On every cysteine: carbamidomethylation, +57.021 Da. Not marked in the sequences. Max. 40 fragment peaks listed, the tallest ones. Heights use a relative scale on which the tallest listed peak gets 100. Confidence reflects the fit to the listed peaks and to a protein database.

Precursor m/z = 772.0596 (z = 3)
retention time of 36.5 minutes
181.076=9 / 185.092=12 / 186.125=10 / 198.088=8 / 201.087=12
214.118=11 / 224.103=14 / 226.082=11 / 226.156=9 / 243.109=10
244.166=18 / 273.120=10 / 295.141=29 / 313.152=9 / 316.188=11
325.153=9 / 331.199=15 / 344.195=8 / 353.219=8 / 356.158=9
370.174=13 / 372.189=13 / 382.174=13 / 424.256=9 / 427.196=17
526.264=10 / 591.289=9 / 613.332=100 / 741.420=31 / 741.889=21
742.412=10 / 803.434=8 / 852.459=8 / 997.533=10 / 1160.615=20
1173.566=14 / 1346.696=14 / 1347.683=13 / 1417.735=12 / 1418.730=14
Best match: (+26)-ASQNVGTNVAWYQQKPGQSPK
Posterior probability: 90%
Modifications: an acetaldehyde adduct on the N-terminus; Theoretical neutral mass: 2313.1502 Da; Mass error: +2.9 ppm; Intensity explained: 67%; Neutral mass: 2313.157 Da; Order not shown by the fragments: A1-S2, G6-V9, P16-Q18, P20-K21
Fragment ions:
181.076=9 unknown / 185.092=12 b2 / 186.125=10 NV-CO internal / 198.088=8 unknown / 201.087=12 unknown
214.118=11 NV internal / 224.103=14 unknown / 226.082=11 unknown / 226.156=9 y2-H2O / 243.109=10 QN internal
244.166=18 y2 / 273.120=10 GTN internal / 295.141=29 b3-H2O / 313.152=9 b3 / 316.188=11 unknown
325.153=9 unknown / 331.199=15 y3 / 344.195=8 unknown / 353.219=8 unknown / 356.158=9 unknown
370.174=13 PGQS internal / 372.189=13 NVGT internal / 382.174=13 unknown / 424.256=9 unknown / 427.196=17 b4
526.264=10 b5 / 591.289=9 unknown / 613.332=100 y6 / 741.420=31 y7 / 741.889=21 unknown
742.412=10 unknown / 803.434=8 unknown / 852.459=8 y8-NH3 / 997.533=10 y9 / 1160.615=20 y10
1173.566=14 unknown / 1346.696=14 y11 / 1347.683=13 unknown / 1417.735=12 y12 / 1418.730=14 y12 iso1

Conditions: Proteins were proteolysed with trypsin. Precursors were fragmented using HCD; instrument: Q Exactive.